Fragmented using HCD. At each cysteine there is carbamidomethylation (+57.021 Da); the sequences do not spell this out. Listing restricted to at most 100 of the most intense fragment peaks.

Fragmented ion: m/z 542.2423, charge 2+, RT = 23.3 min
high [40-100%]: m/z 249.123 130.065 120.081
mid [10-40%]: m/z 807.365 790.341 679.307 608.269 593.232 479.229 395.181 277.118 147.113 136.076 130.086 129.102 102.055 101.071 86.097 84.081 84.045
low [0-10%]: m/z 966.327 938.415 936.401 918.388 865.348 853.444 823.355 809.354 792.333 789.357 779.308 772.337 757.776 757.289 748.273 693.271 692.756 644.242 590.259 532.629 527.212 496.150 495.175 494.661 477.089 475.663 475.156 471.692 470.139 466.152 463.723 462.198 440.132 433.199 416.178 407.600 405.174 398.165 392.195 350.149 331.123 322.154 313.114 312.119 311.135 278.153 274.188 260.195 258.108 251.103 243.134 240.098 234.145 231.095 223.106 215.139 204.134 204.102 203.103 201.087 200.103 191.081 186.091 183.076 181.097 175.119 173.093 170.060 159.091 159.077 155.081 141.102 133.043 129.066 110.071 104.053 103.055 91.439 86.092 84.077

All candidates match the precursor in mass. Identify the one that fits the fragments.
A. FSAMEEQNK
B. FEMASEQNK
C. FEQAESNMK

Select C (FEQAESNMK). The b and y ions that match come to 2 for A, 4 for B and 10 for C.

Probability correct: 99%
What each peak is: F immonium 120.081 | a2 249.123 | b2 277.118 | y6 679.307 | y1-H2O 129.102 | Q immonium 101.071 | K-NH3 immonium 84.081 | y7-NH3 790.341 | y7-H2O++ 395.181 | y1 147.113 | y4 479.229 | y7 807.365 | E-H2O immonium 84.045 | y5 608.269 | E immonium 102.055 | y1-NH3 130.086 | EQ-H2O internal 240.098 | y7-H2O 789.357 | y2 278.153 | y3 392.195 | b3 405.174 | AE-H2O internal 183.076 | AE internal 201.087 | y5-H2O 590.259 | y8 936.401 | M immonium 104.053 | QA internal 200.103 | y4-NH3 462.198 | EQ internal 258.108 | QAES internal 416.178 | ESN-H2O internal 313.114 | AE-CO internal 173.093 | ESN internal 331.123 | y8-H2O 918.388